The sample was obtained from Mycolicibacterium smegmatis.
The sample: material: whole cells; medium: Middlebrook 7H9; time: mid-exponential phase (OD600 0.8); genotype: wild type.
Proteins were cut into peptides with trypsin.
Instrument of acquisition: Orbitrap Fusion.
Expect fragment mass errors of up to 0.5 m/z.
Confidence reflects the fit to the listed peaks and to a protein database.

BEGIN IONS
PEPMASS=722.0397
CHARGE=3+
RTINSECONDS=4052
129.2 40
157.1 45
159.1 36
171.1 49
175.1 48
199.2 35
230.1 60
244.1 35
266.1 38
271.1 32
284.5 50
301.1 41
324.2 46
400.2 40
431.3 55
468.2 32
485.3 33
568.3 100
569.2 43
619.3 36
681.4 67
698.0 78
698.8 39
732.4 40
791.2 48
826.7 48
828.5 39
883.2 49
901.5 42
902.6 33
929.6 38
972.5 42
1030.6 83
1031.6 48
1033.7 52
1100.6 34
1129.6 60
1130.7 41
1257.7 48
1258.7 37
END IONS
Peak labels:
y_4: 568.3
y_8: 1030.6
y_11++: 698.0
y_5: 681.4
y_9: 1129.6
y_3: 431.3
y_14++: 883.2
y_12++: 791.2
y_8 isotope: 1031.6
y_13++: 826.7
y_10: 1257.7
y_1: 175.1
b_2: 157.1
y_4 isotope: 569.2
y_9 isotope: 1130.7
a_2: 129.2
b_4: 400.2
y_6: 828.5
y_7: 929.6
y_10 isotope: 1258.7
imm(W): 159.1
b_3: 271.1
Candidate sequences:
* VGNELAWHQVTTFLHQQR | 99%
Elemental formula: C97H146N30O27
Calculated monoisotopic mass: 2163.0974 Da
Explained intensity: 60%
Organism: Mycolicibacterium smegmatis